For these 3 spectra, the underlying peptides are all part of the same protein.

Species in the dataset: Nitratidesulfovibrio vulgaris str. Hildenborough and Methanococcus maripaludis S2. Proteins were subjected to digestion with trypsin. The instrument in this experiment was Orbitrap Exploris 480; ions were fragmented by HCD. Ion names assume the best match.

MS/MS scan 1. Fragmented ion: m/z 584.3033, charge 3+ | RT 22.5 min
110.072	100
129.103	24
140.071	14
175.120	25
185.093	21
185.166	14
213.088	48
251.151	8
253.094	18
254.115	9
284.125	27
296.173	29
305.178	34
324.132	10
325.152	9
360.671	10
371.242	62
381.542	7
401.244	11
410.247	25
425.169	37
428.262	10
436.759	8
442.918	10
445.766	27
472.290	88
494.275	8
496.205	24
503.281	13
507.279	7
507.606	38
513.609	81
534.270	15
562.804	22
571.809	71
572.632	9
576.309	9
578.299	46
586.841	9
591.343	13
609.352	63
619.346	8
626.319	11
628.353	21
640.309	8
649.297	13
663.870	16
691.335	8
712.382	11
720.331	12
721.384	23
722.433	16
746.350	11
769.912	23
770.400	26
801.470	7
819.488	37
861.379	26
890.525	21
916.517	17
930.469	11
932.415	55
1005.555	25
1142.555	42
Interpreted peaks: 175.120 y1; 371.242 y3; 472.290 y4; 609.352 y5; 305.178 y5 2+; 722.433 y6; 819.488 y7; 410.247 y7 2+; 890.525 y8; 445.766 y8 2+; 1005.555 y9; 503.281 y9 2+; 571.809 y10 2+; 628.353 y11 2+; 663.870 y12 2+; 721.384 y13 2+; 769.912 y14 2+; 513.609 y14 3+; 213.088 b2; 425.169 b4; 496.205 b5; 746.350 b7; 861.379 b8; 932.415 b9; 1142.555 b11; 640.309 b12 2+; 591.343 y5-H2O; 296.173 y5-H2O 2+; 801.470 y7-H2O; 401.244 y7-H2O 2+; 436.759 y8-H2O 2+; 494.275 y9-H2O 2+; 562.804 y10-H2O 2+; 619.346 y11-H2O 2+; 712.382 y13-H2O 2+; 185.093 a2; 578.299 parent-H2O 3+; 251.151 LH internal; 253.094 HD internal; 284.125 PDA internal; 324.132 HDA internal; 534.270 PDALH internal; 649.297 PDALHD internal; 110.072 immonium H
Suggested sequence: [Gln->pyro-Glu]-QTPDALHDAPLHTPVR, probability 0.99

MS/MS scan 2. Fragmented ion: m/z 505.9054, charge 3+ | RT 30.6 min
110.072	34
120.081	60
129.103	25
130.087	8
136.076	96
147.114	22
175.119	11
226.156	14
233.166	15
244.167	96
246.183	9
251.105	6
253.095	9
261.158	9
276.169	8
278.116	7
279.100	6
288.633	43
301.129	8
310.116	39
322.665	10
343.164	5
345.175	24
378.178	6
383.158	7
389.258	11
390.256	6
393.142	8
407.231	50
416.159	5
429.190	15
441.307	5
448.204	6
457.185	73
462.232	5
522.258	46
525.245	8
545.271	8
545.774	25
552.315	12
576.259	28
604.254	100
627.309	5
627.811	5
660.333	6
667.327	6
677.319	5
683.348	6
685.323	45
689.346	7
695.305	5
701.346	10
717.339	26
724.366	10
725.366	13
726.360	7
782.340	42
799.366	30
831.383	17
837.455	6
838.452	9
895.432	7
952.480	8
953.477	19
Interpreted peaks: 147.114 y1; 244.167 y2; 407.231 y3; 522.258 y4; 685.323 y5; 343.164 y5 2+; 799.366 y6; 310.116 b3; 457.185 b4; 604.254 b5; 717.339 b6; 831.383 b7; 129.103 y1-H2O; 130.087 y1-NH3; 226.156 y2-H2O; 782.340 y6-NH3; 429.190 a4; 576.259 a5; 689.346 a6; 251.105 YD-CO internal; 278.116 NY internal; 279.100 YD internal; 393.142 NYD internal; 110.072 immonium H; 120.081 immonium F; 136.076 immonium Y
Suggested sequence: DGHFFLNYDYPK, probability 0.99
Another precursor seems to contribute: IFYHDIGDYLTR [z=3] - 175.119 y1; 276.169 y2; 552.315 y4; 724.366 y6; 837.455 y7; 952.480 y8

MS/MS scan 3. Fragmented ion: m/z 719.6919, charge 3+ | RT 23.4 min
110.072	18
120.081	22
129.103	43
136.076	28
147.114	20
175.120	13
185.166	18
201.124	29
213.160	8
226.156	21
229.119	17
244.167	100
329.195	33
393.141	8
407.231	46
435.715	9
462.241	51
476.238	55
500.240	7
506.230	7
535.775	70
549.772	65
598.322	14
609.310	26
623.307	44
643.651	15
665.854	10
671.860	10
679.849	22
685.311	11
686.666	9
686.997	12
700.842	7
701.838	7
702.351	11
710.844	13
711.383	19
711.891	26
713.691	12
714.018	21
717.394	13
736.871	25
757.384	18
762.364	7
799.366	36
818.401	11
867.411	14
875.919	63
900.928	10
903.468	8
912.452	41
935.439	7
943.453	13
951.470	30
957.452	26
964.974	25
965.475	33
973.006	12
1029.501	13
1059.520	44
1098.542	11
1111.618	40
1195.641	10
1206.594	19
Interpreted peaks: 147.114 y1; 244.167 y2; 407.231 y3; 799.366 y6; 912.452 y7; 1059.520 y8; 1206.594 y9; 700.842 y11 2+; 900.928 y14 2+; 964.974 y15 2+; 643.651 y15 3+; 1029.501 y16 2+; 686.666 y16 3+; 229.119 b2; 757.384 b6; 951.470 b8; 476.238 b8 2+; 1098.542 b9; 549.772 b9 2+; 623.307 b10 2+; 679.849 b11 2+; 736.871 b12 2+; 818.401 b13 2+; 875.919 b14 2+; 957.452 b15 2+; 129.103 y1-H2O; 226.156 y2-H2O; 867.411 b14-NH3 2+; 201.124 a2; 713.691 parent-H2O 3+; 714.018 parent-NH3 3+; 393.141 NYD internal; 506.230 LNYD internal; 110.072 immonium H; 120.081 immonium F; 136.076 immonium Y; 686.997 y16 3+ 13C; 965.475 y15 2+ 13C
Suggested sequence: VEKERDGHFFLNYDYPK, probability 0.99

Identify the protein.
glycine dehydrogenase (aminomethyl-transferring) (gcvPB, Q72C60, Nitratidesulfovibrio vulgaris).

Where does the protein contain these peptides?
VEKERDGHFFLNYDYPK (299-315), DGHFFLNYDYPK (304-315), QTPDALHDAPLHTPVR (449-464).

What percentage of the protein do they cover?
The peptides include 33 of the 481 residues of the protein (7%).